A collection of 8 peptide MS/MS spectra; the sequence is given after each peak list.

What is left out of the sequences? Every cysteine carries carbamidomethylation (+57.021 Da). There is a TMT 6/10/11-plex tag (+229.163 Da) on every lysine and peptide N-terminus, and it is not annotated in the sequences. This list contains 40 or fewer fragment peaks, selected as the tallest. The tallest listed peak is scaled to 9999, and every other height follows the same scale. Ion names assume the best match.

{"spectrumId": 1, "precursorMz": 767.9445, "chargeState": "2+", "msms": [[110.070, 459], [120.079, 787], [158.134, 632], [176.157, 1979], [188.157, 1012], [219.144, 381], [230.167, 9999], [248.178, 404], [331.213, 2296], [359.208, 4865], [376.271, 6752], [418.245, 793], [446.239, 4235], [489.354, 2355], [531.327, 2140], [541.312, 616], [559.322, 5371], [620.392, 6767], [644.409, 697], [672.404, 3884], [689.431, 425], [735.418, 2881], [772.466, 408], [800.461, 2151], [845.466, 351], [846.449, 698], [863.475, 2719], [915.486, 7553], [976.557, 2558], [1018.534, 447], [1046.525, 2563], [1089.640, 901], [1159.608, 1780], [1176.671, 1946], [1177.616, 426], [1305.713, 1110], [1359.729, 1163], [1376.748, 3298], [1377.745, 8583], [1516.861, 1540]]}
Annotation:
  376.27 y_1 +K
  489.35 y_2 +L
  620.39 y_3 +M
  735.42 y_4 +D
  863.48 y_5 +Q
  976.56 y_6 +L
  1089.64 y_7 +L
  1176.67 y_8 +S
  359.21 b_1 +E
  446.24 b_2 +S
  559.32 b_3 +L
  672.40 b_4 +L
  800.46 b_5 +Q
  915.49 b_6 +D
  1046.53 b_7 +M
  1159.61 b_8 +L
  845.47 y_5-H2O
  846.45 y_5-NH3
  541.31 b_3-H2O
  331.21 a_1
  418.25 a_2
  531.33 a_3
  644.41 a_4
  772.47 a_5
  1018.53 a_7
  230.17 whole tag
ID: ESLLQDMLK
Certainty: near certain, 99%
PTMs: only the fixed ones | Formula: C62[13C]8H121N13[15N]2O20S | Protein: Eukaryotic translation initiation factor 3 subunit A (v1g190699, A7SK48) | Protein's organism: Nematostella vectensis

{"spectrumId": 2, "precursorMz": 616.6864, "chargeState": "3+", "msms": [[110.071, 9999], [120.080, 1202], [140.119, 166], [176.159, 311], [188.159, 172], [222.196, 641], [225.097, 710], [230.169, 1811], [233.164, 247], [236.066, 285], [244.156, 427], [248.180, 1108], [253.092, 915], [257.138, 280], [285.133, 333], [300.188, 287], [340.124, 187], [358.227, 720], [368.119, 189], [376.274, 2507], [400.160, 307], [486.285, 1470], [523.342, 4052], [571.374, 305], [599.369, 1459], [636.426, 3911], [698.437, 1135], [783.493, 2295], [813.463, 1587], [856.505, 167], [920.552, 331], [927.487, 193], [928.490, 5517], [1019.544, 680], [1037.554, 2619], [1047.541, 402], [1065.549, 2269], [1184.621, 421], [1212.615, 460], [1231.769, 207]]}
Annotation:
  376.27 y_1 +K
  523.34 y_2 +F
  636.43 y_3 +L
  783.49 y_4 +F
  920.55 y_5 +H
  358.23 b_1 +Q
  486.29 b_2 +Q
  599.37 b_3 +L
  698.44 b_4 +V
  813.46 b_5 +D
  928.49 b_6 +D
  1065.55 b_7 +H
  1212.62 b_8 +F
  1047.54 b_7-H2O
  571.37 a_3
  1037.55 a_7
  1184.62 a_8
  225.10 int DH-CO
  253.09 int DH
  257.14 int HF-CO
  285.13 int HF
  368.12 int DDH
  400.16 int DHF
  110.07 Imm-H
  120.08 Imm-F
  230.17 whole tag
ID: QQLVDDHFLFK
Certainty: near certain, 99%
PTMs: only the fixed ones | Formula: C81[13C]8H136N18[15N]2O22

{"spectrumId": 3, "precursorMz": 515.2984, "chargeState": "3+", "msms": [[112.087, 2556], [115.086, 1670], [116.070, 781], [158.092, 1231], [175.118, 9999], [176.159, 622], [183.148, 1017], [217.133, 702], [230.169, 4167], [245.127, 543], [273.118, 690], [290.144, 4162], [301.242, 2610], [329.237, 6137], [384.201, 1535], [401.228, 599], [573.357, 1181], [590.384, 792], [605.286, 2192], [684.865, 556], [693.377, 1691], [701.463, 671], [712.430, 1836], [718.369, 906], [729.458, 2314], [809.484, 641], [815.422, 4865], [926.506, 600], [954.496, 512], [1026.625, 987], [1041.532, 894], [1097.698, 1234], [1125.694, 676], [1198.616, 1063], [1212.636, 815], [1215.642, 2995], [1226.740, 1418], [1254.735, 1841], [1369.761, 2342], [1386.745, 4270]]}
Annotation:
  175.12 y_1 +R
  290.14 y_2 +D
  605.29 y_5 +SVE
  718.37 y_6 +L
  815.42 y_7 +P
  1215.64 y_10 +PFR
  329.24 b_1 +V
  573.36 b_3 +PF
  729.46 b_4 +R
  1026.63 b_7 +PLS
  1125.69 b_8 +V
  1254.74 b_9 +E
  1369.76 b_10 +D
  158.09 y_1-NH3
  273.12 y_2-NH3
  954.50 y_8-NH3
  1198.62 y_10-NH3
  712.43 b_4-NH3
  809.48 b_5-NH3
  301.24 a_1
  701.46 a_4
  1097.70 a_8
  1226.74 a_9
  217.13 int PF-CO
  245.13 int PF
  401.23 int PFR
  112.09 Imm-R-NH3
  230.17 whole tag
ID: VPFRPLSVEDR
Certainty: near certain, 99%
PTMs: only the fixed ones | Formula: C67[13C]4H115N18[15N]O19 | Protein: Suppressor of Ty 6 homolog (NEMVEDRAFT_v1g192816, A7SRR7) | Protein's organism: Nematostella vectensis

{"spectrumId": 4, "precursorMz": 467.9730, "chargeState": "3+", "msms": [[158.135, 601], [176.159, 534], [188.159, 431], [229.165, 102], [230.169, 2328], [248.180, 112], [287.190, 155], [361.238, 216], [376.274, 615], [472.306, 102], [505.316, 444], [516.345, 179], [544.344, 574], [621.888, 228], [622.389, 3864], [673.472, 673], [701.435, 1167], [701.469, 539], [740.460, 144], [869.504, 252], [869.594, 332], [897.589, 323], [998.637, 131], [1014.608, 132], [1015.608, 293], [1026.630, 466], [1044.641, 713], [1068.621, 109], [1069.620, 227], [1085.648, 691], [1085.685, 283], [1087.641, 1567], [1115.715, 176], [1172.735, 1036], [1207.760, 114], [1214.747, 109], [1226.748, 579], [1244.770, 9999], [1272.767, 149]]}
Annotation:
  376.27 y_1 +K
  505.32 y_2 +E
  701.44 y_4 +PV
  1115.72 y_6 +GK
  287.19 b_1 +G
  701.47 b_3 +GK
  897.59 b_5 +PV
  1026.63 b_6 +E
  673.47 a_3
  869.59 a_5
  998.64 a_6
  230.17 whole tag
ID: GGKPVEK
Certainty: very likely, 90%
PTMs: only the fixed ones | Formula: C55[13C]12H115N12[15N]3O16 | Protein: Calponin-homology (CH) domain-containing protein (NEMVEDRAFT_v1g239614, A7RNL3) | Protein's organism: Nematostella vectensis

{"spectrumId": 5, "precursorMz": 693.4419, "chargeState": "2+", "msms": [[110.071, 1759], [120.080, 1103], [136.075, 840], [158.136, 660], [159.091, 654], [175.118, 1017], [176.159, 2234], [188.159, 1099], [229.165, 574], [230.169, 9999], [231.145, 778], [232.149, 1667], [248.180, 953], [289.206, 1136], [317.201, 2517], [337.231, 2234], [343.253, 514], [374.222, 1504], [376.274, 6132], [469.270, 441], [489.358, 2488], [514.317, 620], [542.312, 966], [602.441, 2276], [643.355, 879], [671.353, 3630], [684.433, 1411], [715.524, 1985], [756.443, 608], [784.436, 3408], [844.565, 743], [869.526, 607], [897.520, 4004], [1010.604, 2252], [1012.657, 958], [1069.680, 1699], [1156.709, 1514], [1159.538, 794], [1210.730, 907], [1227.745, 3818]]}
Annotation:
  376.27 y_1 +K
  489.36 y_2 +I
  602.44 y_3 +L
  715.52 y_4 +L
  844.57 y_5 +E
  1012.66 y_7 +PA
  1069.68 y_8 +G
  317.20 b_1 +S
  374.22 b_2 +G
  542.31 b_4 +PA
  671.35 b_5 +E
  784.44 b_6 +L
  897.52 b_7 +L
  1010.60 b_8 +I
  289.21 a_1
  514.32 a_4
  643.36 a_5
  756.44 a_6
  869.53 a_7
  684.43 precursor-H2O 2+
  230.17 whole tag
ID: SGPAELLIK
Certainty: near certain, 99%
PTMs: only the fixed ones | Formula: C58[13C]8H114N12[15N]2O17 | Protein: Calpain catalytic domain-containing protein (NEMVEDRAFT_v1g161976, A7RRP7) | Protein's organism: Nematostella vectensis

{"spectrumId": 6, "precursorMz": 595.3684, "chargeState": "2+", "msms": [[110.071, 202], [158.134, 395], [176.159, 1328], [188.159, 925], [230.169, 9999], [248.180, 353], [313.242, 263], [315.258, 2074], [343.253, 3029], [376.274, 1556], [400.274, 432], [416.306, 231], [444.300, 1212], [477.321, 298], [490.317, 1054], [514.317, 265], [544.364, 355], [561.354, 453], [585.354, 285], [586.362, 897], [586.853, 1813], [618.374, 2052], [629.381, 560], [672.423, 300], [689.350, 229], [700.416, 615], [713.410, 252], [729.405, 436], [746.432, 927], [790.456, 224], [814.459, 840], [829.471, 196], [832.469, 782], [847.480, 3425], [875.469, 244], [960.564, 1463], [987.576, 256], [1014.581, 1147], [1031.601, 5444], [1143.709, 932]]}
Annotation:
  376.27 y_1 +K
  477.32 y_2 +T
  790.46 y_5 +NAQ
  847.48 y_6 +G
  343.25 b_1 +L
  400.27 b_2 +G
  514.32 b_3 +N
  585.35 b_4 +A
  713.41 b_5 +Q
  814.46 b_6 +T
  829.47 y_6-H2O
  315.26 a_1
  586.36 precursor-H2O 2+
  586.85 precursor-NH3 2+
  230.17 whole tag
ID: LGNAQTK
Certainty: near certain, 99%
PTMs: only the fixed ones | Formula: C46[13C]8H94N12[15N]2O15 | Protein: Uncharacterized protein (NEMVEDRAFT_v1g92474, A7RT63) | Protein's organism: Nematostella vectensis

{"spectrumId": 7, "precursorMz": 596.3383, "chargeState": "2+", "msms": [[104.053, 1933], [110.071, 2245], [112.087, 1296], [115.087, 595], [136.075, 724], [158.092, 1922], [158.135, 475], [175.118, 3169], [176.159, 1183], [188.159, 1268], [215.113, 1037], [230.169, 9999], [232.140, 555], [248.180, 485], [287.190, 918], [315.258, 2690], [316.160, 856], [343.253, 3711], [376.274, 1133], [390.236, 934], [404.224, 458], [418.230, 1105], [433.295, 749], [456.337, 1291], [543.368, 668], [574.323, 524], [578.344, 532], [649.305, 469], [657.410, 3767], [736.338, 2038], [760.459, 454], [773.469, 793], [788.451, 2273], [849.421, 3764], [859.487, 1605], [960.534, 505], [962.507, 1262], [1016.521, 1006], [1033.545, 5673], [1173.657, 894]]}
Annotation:
  175.12 y_1 +R
  232.14 y_2 +G
  404.22 y_4 +AT
  649.31 y_6 +NM
  736.34 y_7 +S
  849.42 y_8 +I
  343.25 b_1 +I
  456.34 b_2 +I
  543.37 b_3 +S
  657.41 b_4 +N
  788.45 b_5 +M
  859.49 b_6 +A
  960.53 b_7 +T
  158.09 y_1-NH3
  215.11 y_2-NH3
  316.16 y_3-NH3
  315.26 a_1
  760.46 a_5
  104.05 Imm-M
  112.09 Imm-R-NH3
  230.17 whole tag
ID: IISNMATGR
Certainty: near certain, 99%
PTMs: only the fixed ones | Formula: C47[13C]4H91N14[15N]O15S | Protein: Clathrin/coatomer adaptor adaptin-like N-terminal domain-containing protein (NEMVEDRAFT_v1g134675, A7SW11) | Protein's organism: Nematostella vectensis

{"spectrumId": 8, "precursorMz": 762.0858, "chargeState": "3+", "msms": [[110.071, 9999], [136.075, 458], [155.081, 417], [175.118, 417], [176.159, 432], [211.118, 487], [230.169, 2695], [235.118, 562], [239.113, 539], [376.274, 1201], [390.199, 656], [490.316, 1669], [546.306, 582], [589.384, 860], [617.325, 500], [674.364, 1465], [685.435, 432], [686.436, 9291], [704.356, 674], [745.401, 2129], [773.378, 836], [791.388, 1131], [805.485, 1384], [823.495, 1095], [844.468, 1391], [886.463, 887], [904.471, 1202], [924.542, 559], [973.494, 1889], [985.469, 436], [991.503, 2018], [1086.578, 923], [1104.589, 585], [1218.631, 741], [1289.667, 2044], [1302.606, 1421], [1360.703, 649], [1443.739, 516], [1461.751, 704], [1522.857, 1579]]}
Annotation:
  376.27 y_1 +K
  490.32 y_2 +N
  589.38 y_3 +V
  686.44 y_4 +P
  823.50 y_5 +H
  924.54 y_6 +T
  390.20 b_1 +C
  617.33 b_3 +IN
  704.36 b_4 +S
  791.39 b_5 +S
  904.47 b_6 +L
  991.50 b_7 +S
  1104.59 b_8 +L
  1218.63 b_9 +N
  1289.67 b_10 +A
  1360.70 b_11 +A
  1461.75 b_12 +T
  773.38 b_5-H2O
  886.46 b_6-H2O
  973.49 b_7-H2O
  1086.58 b_8-H2O
  1443.74 b_12-H2O
  211.12 int TH-CO
  235.12 int HP
  239.11 int TH
  110.07 Imm-H
  230.17 whole tag
ID: CINSSLSLNAATHPVNK
Certainty: near certain, 99%
PTMs: only the fixed ones | Formula: C92[13C]8H168N26[15N]2O30S | Protein: Uncharacterized protein (NEMVEDRAFT_v1g31844, A7RK45) | Protein's organism: Nematostella vectensis

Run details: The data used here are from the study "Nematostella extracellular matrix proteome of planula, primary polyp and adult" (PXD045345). The sample material stems from Nematostella vectensis. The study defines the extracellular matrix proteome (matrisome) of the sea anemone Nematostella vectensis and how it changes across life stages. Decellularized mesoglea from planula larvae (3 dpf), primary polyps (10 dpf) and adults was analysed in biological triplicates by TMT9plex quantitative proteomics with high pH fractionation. Cleaved with trypsin. For these measurements the instrument was Q Exactive.